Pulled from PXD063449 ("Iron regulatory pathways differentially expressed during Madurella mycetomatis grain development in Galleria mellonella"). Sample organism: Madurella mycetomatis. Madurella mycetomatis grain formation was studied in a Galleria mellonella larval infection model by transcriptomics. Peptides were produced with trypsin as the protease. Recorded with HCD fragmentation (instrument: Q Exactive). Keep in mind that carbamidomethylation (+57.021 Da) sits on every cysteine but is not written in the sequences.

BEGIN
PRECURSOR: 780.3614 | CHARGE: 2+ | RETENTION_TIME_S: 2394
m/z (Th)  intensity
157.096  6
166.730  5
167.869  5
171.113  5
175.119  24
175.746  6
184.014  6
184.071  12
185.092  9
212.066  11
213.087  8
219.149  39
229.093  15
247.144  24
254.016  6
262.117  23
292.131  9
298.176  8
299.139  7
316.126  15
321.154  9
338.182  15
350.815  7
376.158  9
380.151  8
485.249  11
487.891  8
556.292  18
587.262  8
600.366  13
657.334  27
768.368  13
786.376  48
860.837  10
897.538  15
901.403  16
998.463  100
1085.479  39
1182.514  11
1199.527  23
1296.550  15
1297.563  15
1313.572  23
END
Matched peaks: 175.12 -> y1, 338.18 -> y2, 485.25 -> y3, 556.29 -> y4, 657.33 -> y5, 786.38 -> y6, 901.40 -> y7, 998.46 -> y8, 1085.48 -> y9, 1199.53 -> y10, 1313.57 -> y11, 247.14 -> b2, 321.15 -> y2-NH3, 768.37 -> y6-H2O, 1182.51 -> y10-NH3, 1296.55 -> y11-NH3, 219.15 -> a2, 157.10 -> internal SP-CO, 185.09 -> internal SP, 213.09 -> internal PD, 229.09 -> internal NN, 262.12 -> internal FN, 316.13 -> internal NNS, 376.16 -> internal FNN, 1297.56 -> y11-NH3 13C
Best match: VFNNSPDETAFYR
Probability correct: 0.99
Chemical formula: C70H98N18O23
Calculated monoisotopic mass: 1558.7052 Da
Intensity explained: 79%
Bonds covered: 11 of 12
Protein: Protein transport protein SEC23 (MMYC01_205844, A0A175W4P8)
Protein positions: 597-609
Observed mass: 1558.708 Da